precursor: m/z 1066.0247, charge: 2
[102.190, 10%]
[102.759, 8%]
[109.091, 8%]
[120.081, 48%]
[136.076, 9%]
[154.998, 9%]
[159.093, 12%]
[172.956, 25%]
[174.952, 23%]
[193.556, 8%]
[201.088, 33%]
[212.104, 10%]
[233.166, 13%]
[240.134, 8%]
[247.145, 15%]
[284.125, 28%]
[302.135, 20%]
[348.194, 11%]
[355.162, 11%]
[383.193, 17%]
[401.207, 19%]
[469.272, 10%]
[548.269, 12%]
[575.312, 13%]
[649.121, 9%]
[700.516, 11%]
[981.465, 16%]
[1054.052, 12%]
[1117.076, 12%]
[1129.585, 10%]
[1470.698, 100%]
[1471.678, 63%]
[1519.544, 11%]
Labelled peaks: 120.081 is immonium F, 201.088 is b2, 212.104 is int PN, 247.145 is int VF, 284.125 is b3-H2O, 302.135 is b3, 348.194 is int TVF, 383.193 is b4-H2O, 401.207 is b4, 548.269 is b5, 1470.698 is y13
First choice: AETVFIPNMFGFLDSDLSK
Confidence: probable, 90%
Runners-up: nothing close
Modifications: none
Monoisotopic mass: 2130.0343 Da
Error: +0.2 ppm
Explained intensity: 50%
Backbone bonds with an ion: 5 of 18
Species: Trypanosoma brucei
Neutral mass: 2130.035 Da
Residues whose order the peaks leave open: A1-E2, P7-K19

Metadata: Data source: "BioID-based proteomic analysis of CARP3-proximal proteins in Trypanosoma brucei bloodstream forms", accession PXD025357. organism=Trypanosoma brucei. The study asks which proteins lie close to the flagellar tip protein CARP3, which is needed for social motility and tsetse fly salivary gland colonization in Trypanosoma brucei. Digest: trypsin. The instrument used was Q Exactive. Note that fragments of known charge are reported as if singly charged.